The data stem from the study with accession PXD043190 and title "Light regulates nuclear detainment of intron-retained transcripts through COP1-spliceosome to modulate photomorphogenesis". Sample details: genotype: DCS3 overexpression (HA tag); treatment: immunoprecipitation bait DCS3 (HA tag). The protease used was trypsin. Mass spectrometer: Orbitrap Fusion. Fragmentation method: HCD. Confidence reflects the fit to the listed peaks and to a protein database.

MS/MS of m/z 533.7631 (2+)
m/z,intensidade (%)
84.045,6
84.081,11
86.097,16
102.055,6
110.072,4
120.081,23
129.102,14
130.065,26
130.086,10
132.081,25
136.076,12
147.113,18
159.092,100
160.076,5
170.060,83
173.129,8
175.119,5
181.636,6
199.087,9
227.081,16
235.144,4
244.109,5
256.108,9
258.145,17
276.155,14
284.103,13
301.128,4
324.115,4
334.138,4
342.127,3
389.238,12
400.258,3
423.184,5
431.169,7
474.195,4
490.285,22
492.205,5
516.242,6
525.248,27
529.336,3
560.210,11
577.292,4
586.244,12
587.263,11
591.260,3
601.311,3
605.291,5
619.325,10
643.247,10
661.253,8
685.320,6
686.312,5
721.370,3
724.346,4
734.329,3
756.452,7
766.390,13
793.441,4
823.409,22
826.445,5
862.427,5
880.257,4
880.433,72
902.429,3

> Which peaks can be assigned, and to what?
147.113,y1 +K
276.155,y2 +E
389.238,y3 +L
490.285,y4 +T
619.325,y5 +E
766.390,y6 +F
823.409,y7 +G
880.433,y8 +G
244.109,b2 +WG
301.128,b3 +G
129.102,y1-H2O
130.086,y1-NH3
258.145,y2-H2O
601.311,y5-H2O
862.427,y8-H2O
525.248,p-NH3(2+)
334.138,internal GFE
84.045,imm(E-H2O)
84.081,imm(K-NH3)
86.097,imm(L/I)
102.055,imm(E)
120.081,imm(F)
159.092,imm(W)

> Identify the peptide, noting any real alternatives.
WGGFETLEK
Confidence: 0.99

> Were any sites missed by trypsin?
Zero missed sites.

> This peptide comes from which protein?
tRNA-uridine aminocarboxypropyltransferase (AT9943_LOCUS22198, A0A7G2FGA9), residues 240 to 248; it is shared, with other genes numbering 12.

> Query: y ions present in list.
y1, y2, y3, y4, y5, y6, y7 and y8.